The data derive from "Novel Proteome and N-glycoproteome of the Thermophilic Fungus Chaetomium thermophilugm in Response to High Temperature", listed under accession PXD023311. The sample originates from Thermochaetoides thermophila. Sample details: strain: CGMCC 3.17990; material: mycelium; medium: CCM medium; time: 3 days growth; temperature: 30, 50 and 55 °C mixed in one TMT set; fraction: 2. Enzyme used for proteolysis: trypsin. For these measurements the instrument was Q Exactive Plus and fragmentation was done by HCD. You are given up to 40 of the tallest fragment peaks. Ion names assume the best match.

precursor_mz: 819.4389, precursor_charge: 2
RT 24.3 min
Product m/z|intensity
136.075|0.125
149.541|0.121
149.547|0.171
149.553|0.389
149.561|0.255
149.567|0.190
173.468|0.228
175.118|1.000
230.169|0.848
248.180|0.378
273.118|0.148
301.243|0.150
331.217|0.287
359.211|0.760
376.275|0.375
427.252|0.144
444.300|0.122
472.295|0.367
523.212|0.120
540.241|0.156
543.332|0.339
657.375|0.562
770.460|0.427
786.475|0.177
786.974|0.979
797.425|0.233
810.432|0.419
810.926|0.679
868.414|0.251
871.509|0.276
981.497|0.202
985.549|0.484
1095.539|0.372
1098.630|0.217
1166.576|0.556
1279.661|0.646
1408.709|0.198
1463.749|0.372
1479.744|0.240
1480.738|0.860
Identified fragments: 175.118 = y(1); 540.241 = y(4); 868.414 = y(7); 981.497 = y(8); 1095.539 = y(9); 1166.576 = y(10); 1279.661 = y(11); 359.211 = b(1); 472.295 = b(2); 543.332 = b(3); 657.375 = b(4); 770.460 = b(5); 871.509 = b(6); 985.549 = b(7); 1098.630 = b(8); 1463.749 = b(11); 273.118 = y(2)-NH3; 523.212 = y(4)-NH3; 331.217 = a(1); 444.300 = a(2); 810.432 = precursor-H2O²⁺; 810.926 = precursor-NH3²⁺; 136.075 = Imm-Y; 230.169 = cleaved tag
Candidate: (tmt)-ELANLTNISYDR - almost certain, 99%
Modified residues: a TMT 6/10/11-plex tag on the N-terminus
Molecular formula: C68[13C]4H117N18[15N]O24
Calculated mass: 1636.8623 Da
Error: +0.6 ppm
Share of listed intensity explained: 66%
Bonds covered: 9 of 11
Taxon: Chaetomium thermophilum
Observed mass: 1636.863 Da
Order not fixed by the main ion series: S9-D11